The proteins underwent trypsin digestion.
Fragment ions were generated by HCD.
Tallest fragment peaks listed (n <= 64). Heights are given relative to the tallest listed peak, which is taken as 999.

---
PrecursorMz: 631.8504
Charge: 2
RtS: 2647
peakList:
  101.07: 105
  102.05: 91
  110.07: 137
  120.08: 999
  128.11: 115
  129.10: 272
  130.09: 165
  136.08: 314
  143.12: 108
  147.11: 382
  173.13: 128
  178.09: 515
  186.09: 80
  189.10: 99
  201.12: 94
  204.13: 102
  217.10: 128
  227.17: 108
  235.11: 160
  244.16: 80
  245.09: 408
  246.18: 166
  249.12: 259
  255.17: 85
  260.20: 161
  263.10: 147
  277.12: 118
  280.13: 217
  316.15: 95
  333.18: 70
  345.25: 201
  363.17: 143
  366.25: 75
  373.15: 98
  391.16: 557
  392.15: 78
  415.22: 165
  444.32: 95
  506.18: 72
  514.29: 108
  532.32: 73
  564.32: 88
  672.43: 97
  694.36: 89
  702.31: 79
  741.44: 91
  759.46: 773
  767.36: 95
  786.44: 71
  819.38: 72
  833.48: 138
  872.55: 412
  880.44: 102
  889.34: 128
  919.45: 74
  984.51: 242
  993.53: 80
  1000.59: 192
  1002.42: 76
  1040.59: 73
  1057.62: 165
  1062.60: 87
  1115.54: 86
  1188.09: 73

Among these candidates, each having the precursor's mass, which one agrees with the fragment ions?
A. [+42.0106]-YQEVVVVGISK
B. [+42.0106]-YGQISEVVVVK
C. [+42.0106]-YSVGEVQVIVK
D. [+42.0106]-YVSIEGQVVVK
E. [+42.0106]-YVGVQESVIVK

Candidate B.

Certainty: 0.99
Peaks accounted for: 101.07 imm. Q, 102.05 imm. E, 129.10 y(1)-H2O, 130.09 y(1)-NH3, 136.08 imm. Y, 147.11 y(1), 173.13 int IS-CO, 178.09 a(1), 186.09 int GQ, 201.12 int IS, 235.11 a(2), 245.09 b(2)-H2O, 246.18 y(2), 263.10 b(2), 316.15 int SEV, 345.25 y(3), 363.17 a(3), 373.15 b(3)-H2O, 391.16 b(3), 415.22 int SEVV, 444.32 y(4), 672.43 y(6), 702.31 b(6)-H2O, 741.44 y(7)-H2O, 759.46 y(7), 819.38 b(7), 872.55 y(8), 1000.59 y(9), 1040.59 y(10)-NH3, 1057.62 y(10)